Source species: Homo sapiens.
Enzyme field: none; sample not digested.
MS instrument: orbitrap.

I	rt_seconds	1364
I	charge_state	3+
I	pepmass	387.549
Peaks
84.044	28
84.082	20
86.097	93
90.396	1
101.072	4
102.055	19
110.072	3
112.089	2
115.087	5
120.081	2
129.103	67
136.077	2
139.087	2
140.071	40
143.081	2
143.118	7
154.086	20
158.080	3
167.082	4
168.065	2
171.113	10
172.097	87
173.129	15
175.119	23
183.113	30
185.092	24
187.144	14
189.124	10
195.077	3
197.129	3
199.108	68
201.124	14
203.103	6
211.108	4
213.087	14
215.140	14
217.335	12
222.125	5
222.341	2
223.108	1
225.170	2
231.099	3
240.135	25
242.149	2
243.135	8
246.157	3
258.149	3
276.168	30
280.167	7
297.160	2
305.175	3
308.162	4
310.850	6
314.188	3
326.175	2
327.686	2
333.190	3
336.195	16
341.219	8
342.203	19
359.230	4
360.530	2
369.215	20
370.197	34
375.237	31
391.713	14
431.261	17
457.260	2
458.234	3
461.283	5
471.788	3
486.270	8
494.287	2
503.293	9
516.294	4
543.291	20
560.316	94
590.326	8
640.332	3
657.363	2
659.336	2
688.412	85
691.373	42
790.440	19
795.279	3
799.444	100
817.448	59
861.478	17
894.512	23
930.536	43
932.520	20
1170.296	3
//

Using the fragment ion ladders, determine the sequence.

Precursor record: m/z 387.549 | charge 3+ | neutral mass 1159.625 Da.

With water plus a proton (19.018) as the starting point, the y ladder from the C-terminus reads:
y1 175.119: +156.101 = R
y2 276.168: +101.049 = T
y3 375.237: +99.069 = V
y4 503.293: +128.056 = Q
y5 560.316: +57.023 = G
y6 688.412: +128.096 = K
y7 817.448: +129.036 = E
y8 930.536: +113.088 = L/I
How far from the last y ion to MH+? 230.10 = a mass that would fit E + T, or M + V

Combined: (230.10 Da)LEKGQVTR. These steps give only the mass of each gap. Mass does not tell L from I, so L stands for either.

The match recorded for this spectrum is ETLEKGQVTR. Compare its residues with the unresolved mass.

- ET: calculated 230.090, observed 230.10
Calculated mass 1159.620 Da; observed 1159.625 Da.

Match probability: 0.99
Fragment ions:
175.119,y1
276.168,y2
375.237,y3
503.293,y4
560.316,y5
688.412,y6
817.448,y7
930.536,y8
310.850,y8+++
516.294,y9++
231.099,b2
486.270,y4-NH3
543.291,y5-NH3
336.195,y6-NH3++
799.444,y7-H2O
457.260,y8-NH3++
213.087,b2-H2O
326.175,b3-H2O
640.332,b6-H2O
102.055,a1
203.103,a2
173.129,internal-VT-CO
183.113,internal-VT-H2O
187.144,internal-TL-CO
197.129,internal-TL-H2O
201.124,internal-VT
215.140,internal-TL
243.135,internal-LE
84.044,imm E-H2O
84.082,imm K-NH3
86.097,imm L/I
101.072,imm Q
112.089,imm R-NH3